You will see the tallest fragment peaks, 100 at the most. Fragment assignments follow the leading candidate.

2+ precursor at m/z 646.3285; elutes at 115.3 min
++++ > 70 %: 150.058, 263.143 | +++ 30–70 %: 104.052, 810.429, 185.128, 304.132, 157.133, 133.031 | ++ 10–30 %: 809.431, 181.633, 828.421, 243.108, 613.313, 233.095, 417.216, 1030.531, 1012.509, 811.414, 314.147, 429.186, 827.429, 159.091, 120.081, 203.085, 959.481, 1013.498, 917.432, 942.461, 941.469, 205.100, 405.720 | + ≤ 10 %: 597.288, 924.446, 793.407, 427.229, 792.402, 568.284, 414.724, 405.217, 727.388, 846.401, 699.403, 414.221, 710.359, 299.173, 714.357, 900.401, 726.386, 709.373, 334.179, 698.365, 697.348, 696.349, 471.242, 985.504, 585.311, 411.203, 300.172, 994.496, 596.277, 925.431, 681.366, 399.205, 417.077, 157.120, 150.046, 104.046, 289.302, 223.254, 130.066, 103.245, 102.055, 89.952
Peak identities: immonium M (104.052); y1 (150.058); a2 (157.133); immonium W (159.091); b2 (185.128); internal MA (203.085); internal TM-CO (205.100); internal TM (233.095); internal NQ (243.108); y2 (263.143); b3 (299.173); internal WL (300.172); internal TMA (304.132); internal ANQ (314.147); y3 (334.179); internal LTMA (417.216); b4 (427.229); internal NQW (429.186); a5 (585.311); b5-NH3 (596.277); b5 (613.313); b6-NH3 (709.373); b6 (726.386); b7-H2O (809.431); b7 (827.429); b8-NH3 (941.469)
Top candidate: LANQWLTMALM [high, 99%]
PTMs: none | Formula: C58H94N14O15S2 | Calculated mass: 1290.6465 Da | Mass error: -3.1 ppm | Intensity explained: 55% | Backbone bonds with an ion: 9 of 10 | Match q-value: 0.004 | Protein: ATP synthase epsilon chain, chloroplastic (atpE, P09468) | Taxon: Arabidopsis thaliana | Observed mass: 1290.642 Da | Termini: one end was not made by the enzyme

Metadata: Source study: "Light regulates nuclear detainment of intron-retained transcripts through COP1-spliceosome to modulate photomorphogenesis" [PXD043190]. The specimen is from Arabidopsis thaliana. Conditions of this sample: genotype: DCS3 overexpression (HA tag); treatment: immunoprecipitation bait DCS3 (HA tag). enzyme=trypsin. How were the spectra acquired? On Orbitrap Fusion, using HCD.